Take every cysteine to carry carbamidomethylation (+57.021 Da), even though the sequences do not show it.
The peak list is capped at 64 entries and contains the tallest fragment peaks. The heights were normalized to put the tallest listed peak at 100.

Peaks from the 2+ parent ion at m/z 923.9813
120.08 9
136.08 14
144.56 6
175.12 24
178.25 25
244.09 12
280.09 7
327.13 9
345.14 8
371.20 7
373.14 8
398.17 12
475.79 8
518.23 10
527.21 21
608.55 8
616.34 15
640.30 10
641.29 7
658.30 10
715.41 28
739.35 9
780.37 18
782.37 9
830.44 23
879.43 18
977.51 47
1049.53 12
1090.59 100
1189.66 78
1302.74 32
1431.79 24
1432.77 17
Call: TADGAELVIFDVAQLER, probability 0.99
PTMs: none
Calculated mass: 1845.9472 Da
Error: +0.4 ppm
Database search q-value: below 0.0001
Observed mass: 1845.948 Da
Stretches of unproven order: T1-G4, A13-E16
Peak identities: y1+ 175.12; y5+ 616.34; y6+ 715.41; y7+ 830.44; y8+ 977.51; y9+ 1090.59; y10+ 1189.66; y11+ 1302.74; y12+ 1431.79; b4+ 345.14; b7+ 658.30; b4-H2O+ 327.13; b5-H2O+ 398.17; b6-H2O+ 527.21; b7-H2O+ 640.30; int(ADG) 244.09; int(QLE) 371.20; int(DGAE) 373.14; immonium F 120.08

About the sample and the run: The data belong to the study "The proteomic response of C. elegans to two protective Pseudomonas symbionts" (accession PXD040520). Organism: Caenorhabditis elegans. Sample conditions: material: whole body; genotype: wild type; treatment: Escherichia coli OP50 (control); time: 12 h post L4 (young adult); medium: peptone-free medium plates. Proteolytic enzyme: trypsin. How were the spectra acquired? On Orbitrap Fusion Lumos, using HCD.